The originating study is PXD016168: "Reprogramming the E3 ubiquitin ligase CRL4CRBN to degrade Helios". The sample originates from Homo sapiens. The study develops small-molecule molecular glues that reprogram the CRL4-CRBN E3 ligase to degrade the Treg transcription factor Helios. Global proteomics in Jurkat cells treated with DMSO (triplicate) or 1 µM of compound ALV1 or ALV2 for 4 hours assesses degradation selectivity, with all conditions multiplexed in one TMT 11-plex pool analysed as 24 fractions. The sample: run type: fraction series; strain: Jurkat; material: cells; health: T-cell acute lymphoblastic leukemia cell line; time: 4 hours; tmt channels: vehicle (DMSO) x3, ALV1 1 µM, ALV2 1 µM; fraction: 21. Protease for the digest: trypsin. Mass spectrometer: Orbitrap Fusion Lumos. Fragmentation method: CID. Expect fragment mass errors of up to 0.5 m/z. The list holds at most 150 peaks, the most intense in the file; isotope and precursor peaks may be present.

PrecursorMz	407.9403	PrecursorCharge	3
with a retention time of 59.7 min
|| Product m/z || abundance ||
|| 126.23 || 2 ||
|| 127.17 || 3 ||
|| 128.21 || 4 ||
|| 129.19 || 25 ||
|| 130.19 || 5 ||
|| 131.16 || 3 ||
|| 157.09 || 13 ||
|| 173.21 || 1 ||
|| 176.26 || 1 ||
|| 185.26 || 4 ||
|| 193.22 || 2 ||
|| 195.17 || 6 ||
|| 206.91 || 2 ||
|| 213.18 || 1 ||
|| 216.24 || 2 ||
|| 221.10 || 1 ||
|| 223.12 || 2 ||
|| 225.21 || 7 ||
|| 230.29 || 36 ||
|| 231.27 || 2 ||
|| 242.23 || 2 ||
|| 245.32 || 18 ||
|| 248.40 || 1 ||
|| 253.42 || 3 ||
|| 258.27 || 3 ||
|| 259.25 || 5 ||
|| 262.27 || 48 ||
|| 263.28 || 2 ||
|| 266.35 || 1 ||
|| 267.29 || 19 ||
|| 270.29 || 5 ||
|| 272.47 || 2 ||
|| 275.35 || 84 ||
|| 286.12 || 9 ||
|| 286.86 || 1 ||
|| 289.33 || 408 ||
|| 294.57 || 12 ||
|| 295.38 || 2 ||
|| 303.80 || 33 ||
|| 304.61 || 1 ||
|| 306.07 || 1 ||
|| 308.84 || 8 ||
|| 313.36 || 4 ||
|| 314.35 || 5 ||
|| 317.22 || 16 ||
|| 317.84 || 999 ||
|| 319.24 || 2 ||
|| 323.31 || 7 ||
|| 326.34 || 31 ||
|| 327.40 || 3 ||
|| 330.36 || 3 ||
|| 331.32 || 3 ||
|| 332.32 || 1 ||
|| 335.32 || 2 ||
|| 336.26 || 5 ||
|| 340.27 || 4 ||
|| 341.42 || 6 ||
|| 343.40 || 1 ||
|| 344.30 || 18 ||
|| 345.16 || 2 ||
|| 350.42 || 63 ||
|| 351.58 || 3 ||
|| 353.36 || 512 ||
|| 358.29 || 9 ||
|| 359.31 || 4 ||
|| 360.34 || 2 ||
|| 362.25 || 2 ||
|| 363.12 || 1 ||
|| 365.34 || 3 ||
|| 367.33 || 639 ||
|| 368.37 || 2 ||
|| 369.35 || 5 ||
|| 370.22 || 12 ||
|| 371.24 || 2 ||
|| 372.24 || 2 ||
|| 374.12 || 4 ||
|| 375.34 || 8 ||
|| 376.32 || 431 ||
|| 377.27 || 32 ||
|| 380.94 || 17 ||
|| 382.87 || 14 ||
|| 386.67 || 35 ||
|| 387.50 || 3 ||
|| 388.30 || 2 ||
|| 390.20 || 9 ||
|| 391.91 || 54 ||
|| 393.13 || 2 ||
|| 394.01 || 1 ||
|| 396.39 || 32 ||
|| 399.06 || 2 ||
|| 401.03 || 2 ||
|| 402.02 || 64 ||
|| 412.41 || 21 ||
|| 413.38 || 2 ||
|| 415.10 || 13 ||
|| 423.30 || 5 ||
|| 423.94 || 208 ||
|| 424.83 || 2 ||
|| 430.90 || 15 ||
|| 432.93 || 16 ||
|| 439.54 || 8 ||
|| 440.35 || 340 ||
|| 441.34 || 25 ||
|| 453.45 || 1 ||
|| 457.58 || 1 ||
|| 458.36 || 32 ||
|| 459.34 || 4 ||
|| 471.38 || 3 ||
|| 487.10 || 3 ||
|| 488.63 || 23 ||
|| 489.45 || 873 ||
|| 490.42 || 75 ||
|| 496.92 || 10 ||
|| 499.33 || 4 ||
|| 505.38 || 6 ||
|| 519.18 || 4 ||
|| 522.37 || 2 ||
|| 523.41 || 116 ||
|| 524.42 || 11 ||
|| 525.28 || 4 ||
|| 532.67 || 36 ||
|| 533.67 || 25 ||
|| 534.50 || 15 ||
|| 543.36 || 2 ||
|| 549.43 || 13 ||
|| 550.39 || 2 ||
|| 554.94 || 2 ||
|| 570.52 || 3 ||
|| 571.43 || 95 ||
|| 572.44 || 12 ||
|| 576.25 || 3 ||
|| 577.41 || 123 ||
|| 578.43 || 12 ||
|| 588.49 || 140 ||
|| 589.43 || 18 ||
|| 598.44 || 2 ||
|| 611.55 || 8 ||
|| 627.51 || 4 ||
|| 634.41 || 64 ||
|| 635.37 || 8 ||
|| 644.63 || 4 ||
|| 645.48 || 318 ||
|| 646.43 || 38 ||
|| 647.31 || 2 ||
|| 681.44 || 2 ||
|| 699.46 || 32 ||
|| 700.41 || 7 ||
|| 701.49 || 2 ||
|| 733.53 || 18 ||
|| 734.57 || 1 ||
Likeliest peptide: [TMT6plex]-PLHGVLK[TMT6plex], almost certain
Modifications: a TMT 6/10/11-plex tag on the N-terminus and a TMT 6/10/11-plex tag on K7
Formula: C52[13C]8H102N12[15N]2O12
Monoisotopic mass: 1220.8011 Da
Mass error: -1.6 ppm
Share of listed intensity explained: 74%
Backbone bonds with an ion: 5 of 6
Source protein: Ribosomal RNA processing protein 1 homolog B (RRP1B, Q14684)
Residues: 721-727
Species: Homo sapiens
Order taken from the database: P1-L2
Annotation: 376.32 y1, 489.45 y2, 588.49 y3, 645.48 y4, 391.91 y5++, 440.35 b2, 577.41 b3, 289.33 b3++, 634.41 b4, 317.84 b4++, 367.33 b5++, 423.94 b6++, 571.43 y3-NH3, 412.41 a2, 377.27 y1 M+1, 441.34 b2 M+1, 490.42 y2 M+1, 572.44 y3-NH3 M+1, 578.43 b3 M+1, 589.43 y3 M+1, 635.37 b4 M+1, 646.43 y4 M+1